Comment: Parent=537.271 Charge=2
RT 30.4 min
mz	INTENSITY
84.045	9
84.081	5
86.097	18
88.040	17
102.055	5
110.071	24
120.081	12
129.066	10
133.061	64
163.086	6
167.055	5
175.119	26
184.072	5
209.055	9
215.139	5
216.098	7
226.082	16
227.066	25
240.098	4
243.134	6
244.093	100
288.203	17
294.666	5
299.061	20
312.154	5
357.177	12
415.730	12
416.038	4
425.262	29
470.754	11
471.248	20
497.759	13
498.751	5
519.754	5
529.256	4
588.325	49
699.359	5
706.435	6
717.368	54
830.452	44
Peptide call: DQLEYHIR
P(correct): 99%
Modifications: none
Calculated mass: 1072.5302 Da
Matched intensity: 74%
Backbone bonds with an ion: 6 of 7
Neutral mass: 1072.527 Da
Peak labels: 84.045 = imm(E-H2O) | 86.097 = imm(L/I) | 88.040 = a1 | 102.055 = imm(E) | 110.071 = imm(H) | 175.119 = y1 | 215.139 = int(LE-CO) | 216.098 = a2 | 226.082 = b2-H2O | 227.066 = b2-NH3 | 243.134 = int(LE) | 244.093 = b2 | 288.203 = y2 | 294.666 = y4++ | 357.177 = b3 | 415.730 = y6++ | 425.262 = y3 | 470.754 = y7-H2O++ | 471.248 = y7-NH3++ | 588.325 = y4 | 699.359 = y5-H2O | 717.368 = y5 | 830.452 = y6

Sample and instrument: Organism of origin: Homo sapiens. Protease used: trypsin. Which fragmentation method? HCD.